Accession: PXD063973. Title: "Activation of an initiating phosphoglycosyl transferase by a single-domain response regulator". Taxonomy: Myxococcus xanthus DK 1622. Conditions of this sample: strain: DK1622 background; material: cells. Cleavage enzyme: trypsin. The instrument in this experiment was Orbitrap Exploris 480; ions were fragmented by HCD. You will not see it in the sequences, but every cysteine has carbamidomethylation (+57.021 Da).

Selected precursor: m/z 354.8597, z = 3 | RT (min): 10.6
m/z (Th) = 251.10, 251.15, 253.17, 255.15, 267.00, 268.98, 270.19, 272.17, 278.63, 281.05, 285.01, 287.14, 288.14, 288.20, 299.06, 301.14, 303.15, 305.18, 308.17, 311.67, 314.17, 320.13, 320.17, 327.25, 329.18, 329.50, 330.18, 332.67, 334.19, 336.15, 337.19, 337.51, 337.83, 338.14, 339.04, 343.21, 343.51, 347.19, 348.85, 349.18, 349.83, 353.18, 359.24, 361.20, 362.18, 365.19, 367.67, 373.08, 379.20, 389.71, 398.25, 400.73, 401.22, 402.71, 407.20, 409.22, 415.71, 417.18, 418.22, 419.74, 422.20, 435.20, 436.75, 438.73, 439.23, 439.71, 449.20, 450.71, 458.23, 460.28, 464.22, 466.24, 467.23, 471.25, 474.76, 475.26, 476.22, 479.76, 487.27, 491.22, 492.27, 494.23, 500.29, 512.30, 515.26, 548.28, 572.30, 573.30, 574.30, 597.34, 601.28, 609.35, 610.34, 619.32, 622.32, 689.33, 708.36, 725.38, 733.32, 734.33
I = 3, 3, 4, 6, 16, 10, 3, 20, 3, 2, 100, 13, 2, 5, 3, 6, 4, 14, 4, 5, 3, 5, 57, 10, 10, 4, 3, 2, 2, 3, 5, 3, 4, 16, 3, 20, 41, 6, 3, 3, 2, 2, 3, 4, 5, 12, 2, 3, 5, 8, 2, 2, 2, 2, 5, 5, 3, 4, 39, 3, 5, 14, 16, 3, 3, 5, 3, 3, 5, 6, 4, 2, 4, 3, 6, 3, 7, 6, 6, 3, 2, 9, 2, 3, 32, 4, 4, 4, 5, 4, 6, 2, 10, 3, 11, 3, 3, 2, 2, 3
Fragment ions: 365.19 [y3 +MSK], 494.23 [y4 +E], 622.32 [y5 +K], 311.67 [y5²⁺], 361.20 [y6²⁺ +V], 389.71 [y7²⁺ +G], 418.22 [y8²⁺ +G], 474.76 [y9²⁺ +L], 476.22 [y4-H2O], 303.15 [y5-NH3²⁺], 409.22 [y8-H2O²⁺], 466.24 [y9-NH3²⁺], 349.18 [precursor-NH3³⁺]
Peptide call: NLGGVKEMSK
Confidence in the match: firm, 99%
Mods: none
Monoisotopic mass: 1061.5539 Da
Mass error: +3.1 ppm
Share of listed intensity explained: 15%
Protein: Small ribosomal subunit protein uS2 (rpsB, Q1D1H9)
Taxon: Myxococcus xanthus
Measured neutral mass: 1061.557 Da
Order not fixed by the main ion series: M8-K10